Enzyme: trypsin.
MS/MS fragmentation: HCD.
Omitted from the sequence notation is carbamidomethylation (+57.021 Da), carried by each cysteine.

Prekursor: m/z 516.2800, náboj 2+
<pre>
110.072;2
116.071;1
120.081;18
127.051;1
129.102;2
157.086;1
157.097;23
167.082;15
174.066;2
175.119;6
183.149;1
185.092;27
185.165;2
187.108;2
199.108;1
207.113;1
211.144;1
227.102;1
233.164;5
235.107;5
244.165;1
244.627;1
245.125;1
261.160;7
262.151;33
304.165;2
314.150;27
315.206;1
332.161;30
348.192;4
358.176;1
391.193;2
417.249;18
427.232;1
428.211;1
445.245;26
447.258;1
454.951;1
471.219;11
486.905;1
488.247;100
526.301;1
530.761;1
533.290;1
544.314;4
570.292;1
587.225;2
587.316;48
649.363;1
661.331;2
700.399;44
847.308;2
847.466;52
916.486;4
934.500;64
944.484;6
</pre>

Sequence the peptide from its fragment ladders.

The precursor sits at m/z 516.2800 with charge 2+, so the neutral mass is 1030.545 Da.

y ions read from the C-terminal end; the starting point is water plus a proton (19.018):
y1 175.119: +156.101 = R
y2 262.151: +87.032 = S
y3 391.193: +129.042 = E
y4 488.247: +97.054 = P
y5 587.316: +99.069 = V
y6 700.399: +113.083 = L/I
y7 847.466: +147.067 = F
y8 934.500: +87.034 = S
Intact peptide (MH+) less the final y ion: 97.05 = P

The b ions, taken from the N-terminus, build up from a proton (1.007):
b2 185.092: +184.085 = a gap, perhaps P + S
b3 332.161: +147.069 = F
b4 445.245: +113.084 = L/I
b5 544.314: +99.069 = V

The peptide PSFLVPESR is the match, with a theoretical mass of 1030.545 Da. The mass differences alone cannot distinguish L from I.

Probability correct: 0.99
Annotation: y4 at 488.247 | y8 at 934.500 | y7 at 847.466 | y5 at 587.316 | y6 at 700.399 | y2 at 262.151 | b3 at 332.161 | b2 at 185.092 | b3-H2O at 314.150 | b4 at 445.245 | a2 at 157.097 | a4 at 417.249 | imm(F) at 120.081 | b2-H2O at 167.082 | y4-NH3 at 471.219 | FL internal at 261.160 | y1 at 175.119 | SF internal at 235.107 | FL-CO internal at 233.164 | SFL internal at 348.192 | b5 at 544.314 | y8-H2O at 916.486 | y3 at 391.193 | a3 at 304.165 | y2-NH3 at 245.125 | b4-H2O at 427.232 | b5-H2O at 526.301 | SF-CO internal at 207.113 | PE internal at 227.102 | y5-NH3 at 570.292 | y4^2+ at 244.627 | SFLV internal at 447.258 | PE-CO internal at 199.108